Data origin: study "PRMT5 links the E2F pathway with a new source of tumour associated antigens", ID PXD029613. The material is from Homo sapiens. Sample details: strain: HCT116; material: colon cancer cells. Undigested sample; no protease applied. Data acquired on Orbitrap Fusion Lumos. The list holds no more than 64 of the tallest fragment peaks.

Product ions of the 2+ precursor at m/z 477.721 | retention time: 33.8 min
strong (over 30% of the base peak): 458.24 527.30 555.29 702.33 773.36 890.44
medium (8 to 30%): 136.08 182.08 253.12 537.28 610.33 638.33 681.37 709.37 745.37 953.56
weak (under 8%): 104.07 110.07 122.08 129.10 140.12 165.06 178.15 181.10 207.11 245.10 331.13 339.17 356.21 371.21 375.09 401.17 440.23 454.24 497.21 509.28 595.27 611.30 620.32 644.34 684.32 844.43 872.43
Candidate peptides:
1. RVDSPM(ox)AY, probability 0.99
Modifications: oxidation on M6
Molecular formula: C40H63N11O14S
Bond coverage: 5 of 7
Organism: Homo sapiens
Peak labels:
182.08	y1 +Y
253.12	y2 +A
497.21	y4 +PM(ox)
371.21	b3 +RVD
458.24	b4 +S
555.29	b5 +P
702.33	b6 +M(ox)
773.36	b7 +A
440.23	b4-H2O
537.28	b5-H2O
638.33	b6-CH4SO
684.32	b6-H2O
709.37	b7-CH4SO
527.30	a5
745.37	a7
245.10	int. PM(ox)
136.08	Imm-Y